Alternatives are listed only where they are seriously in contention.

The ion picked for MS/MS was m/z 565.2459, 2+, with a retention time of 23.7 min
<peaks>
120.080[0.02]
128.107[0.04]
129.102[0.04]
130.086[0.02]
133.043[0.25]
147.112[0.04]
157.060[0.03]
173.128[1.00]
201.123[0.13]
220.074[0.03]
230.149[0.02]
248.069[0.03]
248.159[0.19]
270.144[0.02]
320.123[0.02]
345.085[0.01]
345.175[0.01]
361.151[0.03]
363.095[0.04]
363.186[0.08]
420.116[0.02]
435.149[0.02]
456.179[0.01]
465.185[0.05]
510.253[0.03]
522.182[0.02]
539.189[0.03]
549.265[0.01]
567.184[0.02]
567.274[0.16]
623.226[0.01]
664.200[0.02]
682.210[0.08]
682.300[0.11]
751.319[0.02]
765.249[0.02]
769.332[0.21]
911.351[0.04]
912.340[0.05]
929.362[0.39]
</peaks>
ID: SIC[+57.0215]SDGFDTK - 99%
Modified residues: carbamidomethylation on C3; Molecular formula: C46H72N12O19S; Matched intensity: 92%; Bonds covered: 8 of 9; Observed mass: 1128.477 Da
Fragment assignments:
<peaks>
120.080[0.02] Imm-F
128.107[0.04] ?
129.102[0.04] y1-18
130.086[0.02] y1-17
133.043[0.25] Imm-C(cam)
147.112[0.04] y1
157.060[0.03] ?
173.128[1.00] a2
201.123[0.13] b2
220.074[0.03] internal-C[+57.0215]S-28
230.149[0.02] y2-18
248.069[0.03] internal-C[+57.0215]S
248.159[0.19] y2
270.144[0.02] ?
320.123[0.02] internal-DGF
345.085[0.01] internal-C[+57.0215]SD-18
345.175[0.01] y3-18
361.151[0.03] b3
363.095[0.04] internal-C[+57.0215]SD
363.186[0.08] y3
420.116[0.02] internal-C[+57.0215]SDG
435.149[0.02] internal-DGFD
456.179[0.01] y8-18^2
465.185[0.05] y8^2
510.253[0.03] y4
522.182[0.02] ?
539.189[0.03] ?
549.265[0.01] y5-18
567.184[0.02] ?
567.274[0.16] y5
623.226[0.01] ?
664.200[0.02] ?
682.210[0.08] ?
682.300[0.11] y6
751.319[0.02] y7-18
765.249[0.02] ?
769.332[0.21] y7
911.351[0.04] y8-18
912.340[0.05] y8-17
929.362[0.39] y8
</peaks>

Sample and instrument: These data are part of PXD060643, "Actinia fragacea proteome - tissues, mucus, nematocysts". Organism: Actinia fragacea. Proteins were subjected to digestion with trypsin. Spectra from Q Exactive HF.